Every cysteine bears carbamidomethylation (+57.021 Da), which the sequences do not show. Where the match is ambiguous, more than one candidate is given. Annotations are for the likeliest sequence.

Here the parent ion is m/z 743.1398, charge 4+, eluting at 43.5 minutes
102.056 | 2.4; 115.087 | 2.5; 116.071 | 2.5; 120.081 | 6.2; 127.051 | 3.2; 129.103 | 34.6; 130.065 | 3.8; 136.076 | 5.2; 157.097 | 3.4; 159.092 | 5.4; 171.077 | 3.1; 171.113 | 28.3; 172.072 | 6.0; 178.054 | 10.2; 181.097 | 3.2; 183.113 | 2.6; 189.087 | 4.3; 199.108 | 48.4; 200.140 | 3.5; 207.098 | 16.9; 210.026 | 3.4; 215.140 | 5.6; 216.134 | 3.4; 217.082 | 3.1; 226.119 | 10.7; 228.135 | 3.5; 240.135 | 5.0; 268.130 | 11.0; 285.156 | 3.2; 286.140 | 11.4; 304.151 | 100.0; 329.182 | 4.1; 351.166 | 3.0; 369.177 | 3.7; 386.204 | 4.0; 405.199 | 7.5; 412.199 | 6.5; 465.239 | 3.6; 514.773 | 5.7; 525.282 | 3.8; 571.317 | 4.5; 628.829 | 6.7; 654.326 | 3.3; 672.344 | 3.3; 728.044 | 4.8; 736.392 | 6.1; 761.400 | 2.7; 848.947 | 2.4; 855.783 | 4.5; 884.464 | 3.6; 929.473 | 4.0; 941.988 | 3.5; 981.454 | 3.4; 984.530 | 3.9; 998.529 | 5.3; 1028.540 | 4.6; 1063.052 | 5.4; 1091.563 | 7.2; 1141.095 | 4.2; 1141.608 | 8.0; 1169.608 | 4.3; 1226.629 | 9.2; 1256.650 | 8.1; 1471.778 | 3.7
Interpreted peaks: [(207.098, "y2 +TS"), (304.151, "y3 +P"), (405.199, "y4 +T"), (200.140, "b2 +KA"), (329.182, "b3 +E"), (929.473, "b8"), (465.239, "b8(2+)"), (1028.540, "b9 +V"), (514.773, "b9(2+)"), (571.317, "b10(2+) +L"), (1256.650, "b11 +D"), (628.829, "b11(2+)"), (672.344, "b12(2+) +S"), (1471.778, "b13 +K"), (736.392, "b13(2+)"), (848.947, "b15(2+) +PQ"), (941.988, "b16(2+) +W"), (998.529, "b17(2+) +I"), (1063.052, "b18(2+) +E"), (1091.563, "b19(2+) +G"), (728.044, "b19(3+)"), (1141.095, "b20(2+) +V"), (1169.608, "b21(2+) +G"), (1226.629, "b22(2+) +N"), (855.783, "b23(3+) +L"), (189.087, "y2-18"), (286.140, "y3-18"), (183.113, "b2-17"), (129.103, "GV-28 internal"), (157.097, "GV internal"), (171.113, "TP-28 internal"), (172.072, "GN internal"), (181.097, "TP-18 internal"), (199.108, "TP internal"), (215.140, "LT internal"), (216.134, "SK internal"), (217.082, "ES internal"), (226.119, "PQ internal"), (228.135, "NL internal"), (285.156, "GNL internal"), (386.204, "GNLT internal"), (412.199, "PQW internal"), (525.282, "PQWI internal"), (654.326, "PQWIE internal"), (102.056, "immonium E"), (159.092, "immonium W")]
Peptide: KAESREVEVLDSKPQWIEGVGNLTPTS
Probability: 99%
Formula: C129H209N35O45
Calculated monoisotopic mass: 2968.5142 Da
Error: +5.4 ppm
Bond coverage: 19 of 26
Residues the ladder does not order: K1-A2, S4-E8, P14-Q15, T26-S27

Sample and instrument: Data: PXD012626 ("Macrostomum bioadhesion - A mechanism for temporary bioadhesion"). The sample analysed here came from Macrostomum lignano. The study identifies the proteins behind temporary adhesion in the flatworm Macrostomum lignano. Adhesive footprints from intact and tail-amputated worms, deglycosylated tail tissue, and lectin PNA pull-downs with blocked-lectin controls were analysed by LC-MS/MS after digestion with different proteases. Recorded for this sample: strain: DV1; material: tail tissue; extract: deglycosylated. Digestion enzyme: Lys-N. Spectra were acquired by HCD fragmentation; the instrument was Q Exactive.